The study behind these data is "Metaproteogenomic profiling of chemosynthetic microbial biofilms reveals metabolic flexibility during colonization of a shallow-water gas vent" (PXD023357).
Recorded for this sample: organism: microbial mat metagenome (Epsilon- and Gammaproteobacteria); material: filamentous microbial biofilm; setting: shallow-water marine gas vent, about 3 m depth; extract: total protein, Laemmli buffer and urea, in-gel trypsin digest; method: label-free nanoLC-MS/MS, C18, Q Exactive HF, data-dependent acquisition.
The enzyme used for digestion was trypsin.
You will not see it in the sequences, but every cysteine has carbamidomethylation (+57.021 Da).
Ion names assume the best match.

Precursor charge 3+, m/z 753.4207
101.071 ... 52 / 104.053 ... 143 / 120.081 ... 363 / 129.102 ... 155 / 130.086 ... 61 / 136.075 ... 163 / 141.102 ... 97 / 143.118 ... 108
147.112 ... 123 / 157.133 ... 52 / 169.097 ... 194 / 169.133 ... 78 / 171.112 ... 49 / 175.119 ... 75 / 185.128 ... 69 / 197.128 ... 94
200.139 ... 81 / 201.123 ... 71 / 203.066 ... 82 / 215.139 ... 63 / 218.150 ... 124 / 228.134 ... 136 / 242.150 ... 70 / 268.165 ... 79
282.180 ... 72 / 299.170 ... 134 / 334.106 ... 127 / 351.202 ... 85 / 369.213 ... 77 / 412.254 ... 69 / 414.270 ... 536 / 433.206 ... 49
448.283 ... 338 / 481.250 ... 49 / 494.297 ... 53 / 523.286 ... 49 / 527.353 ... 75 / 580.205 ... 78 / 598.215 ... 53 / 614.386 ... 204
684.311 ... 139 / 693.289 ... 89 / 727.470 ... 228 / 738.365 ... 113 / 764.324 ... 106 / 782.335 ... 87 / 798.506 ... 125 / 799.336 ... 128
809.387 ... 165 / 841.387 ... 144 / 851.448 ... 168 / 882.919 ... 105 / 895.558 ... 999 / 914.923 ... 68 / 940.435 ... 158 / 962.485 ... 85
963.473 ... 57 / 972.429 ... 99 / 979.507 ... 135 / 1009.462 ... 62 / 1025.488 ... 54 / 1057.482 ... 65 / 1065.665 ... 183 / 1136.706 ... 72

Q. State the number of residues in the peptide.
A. 22 residues in total.

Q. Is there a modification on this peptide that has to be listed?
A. No modifications to list.

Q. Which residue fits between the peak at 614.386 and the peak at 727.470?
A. Observed 113.084, residue mass 113.084, matched to leucine or isoleucine (L/I).

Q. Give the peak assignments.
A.
- 104.053: M immonium
- 129.102: y1-H2O
- 130.086: y1-NH3
- 136.075: Y immonium
- 141.102: int PA-CO
- 143.118: int GL-CO
- 147.112: y1
- 157.133: int IA-CO
- 169.097: int PA
- 169.133: int PV-CO
- 171.112: int GL
- 185.128: int IA
- 197.128: int PV
- 200.139: y2-H2O
- 201.123: y2-NH3
- 203.066: b2
- 215.139: int TI
- 218.150: y2
- 228.134: int IN
- 242.150: int LAG
- 268.165: int GLP
- 282.180: int LPA
- 299.170: int AIN
- 334.106: b3
- 369.213: int PALS
- 412.254: int IAIN
- 414.270: y4
- 448.283: y9(2+)
- 527.353: y5
- 580.205: b5-H2O
- 598.215: b5
- 614.386: y6
- 693.289: b6-H2O
- 727.470: y7
- 764.324: b7-H2O
- 782.335: b7
- 798.506: y8
- 895.558: y9
- 1009.462: b9
- 1065.665: y11
- 1136.706: y12

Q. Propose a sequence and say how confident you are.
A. SDMYTIAINLAGLPALSLPVAK
Est. probability: 99%

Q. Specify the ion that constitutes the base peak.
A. The signal at m/z 895.558 corresponds to y9, namely the last 9 residues (PALSLPVAK), charge 1+.

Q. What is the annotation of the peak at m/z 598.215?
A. Assignment for m/z 598.215: b5, i.e. the first 5 residues (SDMYT), charge 1+.